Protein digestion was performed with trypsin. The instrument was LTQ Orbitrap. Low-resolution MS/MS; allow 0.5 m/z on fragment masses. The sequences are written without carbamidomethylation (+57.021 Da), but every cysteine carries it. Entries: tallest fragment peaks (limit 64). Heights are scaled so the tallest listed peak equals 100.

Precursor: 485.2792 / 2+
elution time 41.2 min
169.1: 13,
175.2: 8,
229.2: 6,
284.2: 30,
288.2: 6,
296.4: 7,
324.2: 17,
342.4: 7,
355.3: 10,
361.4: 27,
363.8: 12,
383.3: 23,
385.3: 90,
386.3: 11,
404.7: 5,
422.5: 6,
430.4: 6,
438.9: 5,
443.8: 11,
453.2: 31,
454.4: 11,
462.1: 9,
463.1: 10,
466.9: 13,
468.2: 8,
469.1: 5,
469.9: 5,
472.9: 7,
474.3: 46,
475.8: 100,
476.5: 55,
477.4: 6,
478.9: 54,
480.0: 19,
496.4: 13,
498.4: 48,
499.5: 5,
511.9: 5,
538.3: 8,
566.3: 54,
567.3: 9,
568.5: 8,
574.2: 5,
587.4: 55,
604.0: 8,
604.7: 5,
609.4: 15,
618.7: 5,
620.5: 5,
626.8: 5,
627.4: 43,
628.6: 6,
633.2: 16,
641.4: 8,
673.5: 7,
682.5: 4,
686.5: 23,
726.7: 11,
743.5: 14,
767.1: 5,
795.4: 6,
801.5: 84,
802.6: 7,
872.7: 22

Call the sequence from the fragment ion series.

Precursor m/z = 485.2792, charge = 2+, neutral mass = 968.544 Da.

y series, C-terminal residue first, counted from water plus a proton (19.018):
y1 175.2: +156.2 = R
y3 474.3: +299.1 = tentatively L/I + W, order unknown
y4 587.4: +113.1 = L/I
y5 686.5: +99.1 = V
y6 801.5: +115.0 = D
y7 872.7: +71.2 = A
Interval from the last y ion to the full peptide (MH+): 96.9 = P

b series from the N-terminal end, starting value H+ (1.007):
b2 169.1: +168.1 = tentatively A + P, order unknown
b3 284.2: +115.1 = D
b4 383.3: +99.1 = V
b5 496.4: +113.1 = L/I
b6 609.4: +113.0 = L/I
b7 795.4: +186.0 = W
Remainder from the last b ion to MH+ minus water: 156.1 = R

So the match is PADVLLWR, and its mass works out to 968.544 Da. The mass differences alone cannot distinguish L from I.

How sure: 90%
Alternatives: PADLVLWR [10%]
Assignments under the best match:
prec-H2O²⁺	475.8
y6	801.5
y4	587.4
y3	474.3
b3	284.2
b4	383.3
y5	686.5
y7	872.7
b6	609.4
b5	496.4
b2	169.1
a4	355.3
y1	175.2
y6 isotope	802.6
b7	795.4